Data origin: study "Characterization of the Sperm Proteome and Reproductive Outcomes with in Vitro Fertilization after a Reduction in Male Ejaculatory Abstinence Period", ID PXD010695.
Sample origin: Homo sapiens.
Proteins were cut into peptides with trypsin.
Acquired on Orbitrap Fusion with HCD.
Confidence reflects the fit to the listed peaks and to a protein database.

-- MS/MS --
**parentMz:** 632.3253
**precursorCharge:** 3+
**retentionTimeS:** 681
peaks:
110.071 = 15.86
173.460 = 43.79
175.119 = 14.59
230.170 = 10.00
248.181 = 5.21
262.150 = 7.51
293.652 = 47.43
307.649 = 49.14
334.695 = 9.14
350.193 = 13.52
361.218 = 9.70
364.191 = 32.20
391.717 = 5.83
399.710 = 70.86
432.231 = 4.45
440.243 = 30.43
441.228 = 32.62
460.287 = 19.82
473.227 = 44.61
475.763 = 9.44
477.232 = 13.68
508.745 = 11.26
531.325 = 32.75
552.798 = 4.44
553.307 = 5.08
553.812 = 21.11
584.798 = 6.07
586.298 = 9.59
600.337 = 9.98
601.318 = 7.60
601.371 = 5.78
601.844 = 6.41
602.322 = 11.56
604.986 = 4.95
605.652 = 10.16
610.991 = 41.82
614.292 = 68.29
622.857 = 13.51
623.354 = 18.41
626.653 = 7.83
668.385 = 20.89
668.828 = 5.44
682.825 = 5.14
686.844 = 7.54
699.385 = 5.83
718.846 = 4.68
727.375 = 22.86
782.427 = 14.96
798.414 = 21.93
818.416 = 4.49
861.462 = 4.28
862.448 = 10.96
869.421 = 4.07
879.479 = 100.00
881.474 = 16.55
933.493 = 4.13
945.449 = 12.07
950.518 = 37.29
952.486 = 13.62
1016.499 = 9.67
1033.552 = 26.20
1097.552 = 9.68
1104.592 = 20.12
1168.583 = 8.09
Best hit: [TMT6plex]-SC[Carbamidomethyl]HLAM[Oxidation]APNHAVVSR [99%]
Formula: C76[13C]4H132N25[15N]O23S2
Monoisotopic mass: 1893.9505 Da
Explained intensity: 73%
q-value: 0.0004
Protein's organism: Homo sapiens
Order not fixed by the main ion series: S1-C2
Marked peaks:
* 175.119 = y1
* 262.150 = y2
* 361.218 = y3
* 460.287 = y4
* 531.325 = y5
* 668.385 = y6
* 334.695 = y6++
* 782.427 = y7
* 391.717 = y7++
* 879.479 = y8
* 440.243 = y8++
* 950.518 = y9
* 475.763 = y9++
* 1097.552 = y10
* 1168.583 = y11
* 584.798 = y11++
* 477.232 = b2
* 614.292 = b3
* 307.649 = b3++
* 727.375 = b4
* 364.191 = b4++
* 798.414 = b5
* 399.710 = b5++
* 945.449 = b6
* 473.227 = b6++
* 508.745 = b7++
* 682.825 = b10++
* 861.462 = y8-H2O
* 862.448 = y8-NH3
* 933.493 = y9-NH3
* 1033.552 = y10-CH4SO
* 1104.592 = y11-CH4SO
* 552.798 = y11-CH4SO++
* 952.486 = b7-CH4SO
* 586.298 = a3
* 699.385 = a4
* 610.991 = prec-CH4SO+++
* 626.653 = prec-NH3+++
* 110.071 = imm H
* 230.170 = tag ion